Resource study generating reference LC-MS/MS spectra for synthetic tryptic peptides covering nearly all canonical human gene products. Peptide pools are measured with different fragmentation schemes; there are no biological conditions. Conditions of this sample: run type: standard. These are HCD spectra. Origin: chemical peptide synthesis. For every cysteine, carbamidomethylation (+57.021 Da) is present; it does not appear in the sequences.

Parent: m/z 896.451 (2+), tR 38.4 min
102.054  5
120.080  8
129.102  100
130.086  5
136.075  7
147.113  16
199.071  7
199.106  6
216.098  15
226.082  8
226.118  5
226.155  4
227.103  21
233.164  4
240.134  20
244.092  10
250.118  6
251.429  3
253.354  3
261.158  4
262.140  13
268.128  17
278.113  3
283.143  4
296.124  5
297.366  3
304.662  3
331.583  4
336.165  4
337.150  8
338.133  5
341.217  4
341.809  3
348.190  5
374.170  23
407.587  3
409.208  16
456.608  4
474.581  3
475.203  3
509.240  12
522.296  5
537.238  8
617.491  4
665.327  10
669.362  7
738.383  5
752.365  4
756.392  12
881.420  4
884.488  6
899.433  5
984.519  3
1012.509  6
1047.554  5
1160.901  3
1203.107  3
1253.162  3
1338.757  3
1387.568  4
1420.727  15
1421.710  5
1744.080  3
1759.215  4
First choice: NEKPEFYKSFLFDK
Posterior probability: 0.99
Molecular formula: C86H122N18O24; Cleavages seen: 10 of 13; Residues whose order the peaks leave open: N1-E2, P4-F6
Assignments:
102.054  5 imm E
120.080  8 imm F
129.102  100 y1-H2O
130.086  5 y1-NH3
136.075  7 imm Y
147.113  16 y1
199.071  7 ?
199.106  6 ?
216.098  15 a2
226.082  8 b2-H2O
226.118  5 ?
226.155  4 ?
227.103  21 ?
233.164  4 ?
240.134  20 ?
244.092  10 b2
250.118  6 ?
251.429  3 ?
253.354  3 ?
261.158  4 ?
262.140  13 y2
268.128  17 ?
278.113  3 ?
283.143  4 ?
296.124  5 ?
297.366  3 ?
304.662  3 ?
331.583  4 ?
336.165  4 ?
337.150  8 ?
338.133  5 ?
341.217  4 ?
341.809  3 ?
348.190  5 int. SFL
374.170  23 int. PEF
407.587  3 ?
409.208  16 y3
456.608  4 ?
474.581  3 ?
475.203  3 ?
509.240  12 ?
522.296  5 y4
537.238  8 int. PEFY
617.491  4 ?
665.327  10 int. PEFYK
669.362  7 y5
738.383  5 y6-H2O
752.365  4 int. PEFYKS
756.392  12 y6
881.420  4 ?
884.488  6 y7
899.433  5 ?
984.519  3 ?
1012.509  6 ?
1047.554  5 y8
1160.901  3 ?
1203.107  3 ?
1253.162  3 ?
1338.757  3 ?
1387.568  4 ?
1420.727  15 y11
1421.710  5 ?
1744.080  3 ?
1759.215  4 ?